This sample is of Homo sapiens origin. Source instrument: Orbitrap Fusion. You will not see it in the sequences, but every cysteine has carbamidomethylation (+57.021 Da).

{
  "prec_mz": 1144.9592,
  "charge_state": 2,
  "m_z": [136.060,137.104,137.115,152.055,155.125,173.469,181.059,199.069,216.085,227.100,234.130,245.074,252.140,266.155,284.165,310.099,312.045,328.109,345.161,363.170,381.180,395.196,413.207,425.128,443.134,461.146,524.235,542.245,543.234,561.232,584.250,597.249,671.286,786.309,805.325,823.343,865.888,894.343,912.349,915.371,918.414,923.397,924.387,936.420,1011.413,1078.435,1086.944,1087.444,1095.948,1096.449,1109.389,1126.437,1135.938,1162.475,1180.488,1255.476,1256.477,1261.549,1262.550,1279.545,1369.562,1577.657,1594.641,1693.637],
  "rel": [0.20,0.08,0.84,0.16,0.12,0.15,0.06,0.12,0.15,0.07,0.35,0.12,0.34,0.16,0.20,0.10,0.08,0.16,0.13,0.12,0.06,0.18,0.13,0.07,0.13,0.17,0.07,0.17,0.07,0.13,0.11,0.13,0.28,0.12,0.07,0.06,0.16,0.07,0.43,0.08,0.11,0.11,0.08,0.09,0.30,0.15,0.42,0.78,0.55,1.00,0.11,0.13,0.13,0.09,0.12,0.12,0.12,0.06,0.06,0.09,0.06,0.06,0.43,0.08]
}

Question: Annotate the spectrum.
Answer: 155.125 = y1 +K[Label:13C(6)15N(2)], 284.165 = y2 +E, 413.207 = y3 +E, 542.245 = y4 +E, 671.286 = y5 +E, 786.309 = y6 +D, 1109.389 = y9 +VGS[Phospho], 461.146 = b4, 597.249 = b5 +K[Label:13C(6)15N(2)], 823.343 = b7 +PE, 936.420 = b8 +I, 1180.488 = b10 +ED, 1279.545 = b11 +V, 137.115 = y1-H2O, 266.155 = y2-H2O, 395.196 = y3-H2O, 524.235 = y4-H2O, 912.349 = y8-H3PO4, 1011.413 = y9-H3PO4, 1126.437 = y10-H3PO4, 1255.476 = y11-H3PO4, 1594.641 = y14-H3PO4, 865.888 = y15-H3PO4²⁺, 923.397 = y16-H3PO4²⁺, 199.069 = b2-H2O, 328.109 = b3-H2O, 443.134 = b4-H2O, 805.325 = b7-H2O, 918.414 = b8-H2O, 1162.475 = b10-H2O, 1261.549 = b11-H2O, 1262.550 = b11-NH3, 1095.948 = prec-H3PO4²⁺, 1135.938 = prec-H2O²⁺, 227.100 = internal PE, 245.074 = internal ED, 252.140 = internal DK[Label:13C(6)15N(2)], 363.170 = internal EDK[Label:13C(6)15N(2)]-H2O, 381.180 = internal EDK[Label:13C(6)15N(2)], 584.250 = internal PEIED, 1096.449 = prec-H3PO4²⁺+i, 1256.477 = y11-H3PO4+i

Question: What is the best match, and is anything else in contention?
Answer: ESEDK[Label:13C(6)15N(2)]PEIEDVGS[Phospho]DEEEEK[Label:13C(6)15N(2)] - 0.99

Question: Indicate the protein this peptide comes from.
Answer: Heat shock protein HSP 90-alpha (HSP90AA1, P07900), residues 251 to 269.

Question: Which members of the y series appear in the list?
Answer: y1, y2, y3, y4, y5, y6 and y9.

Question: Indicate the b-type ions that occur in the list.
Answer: b4, b5, b7, b8, b10 and b11.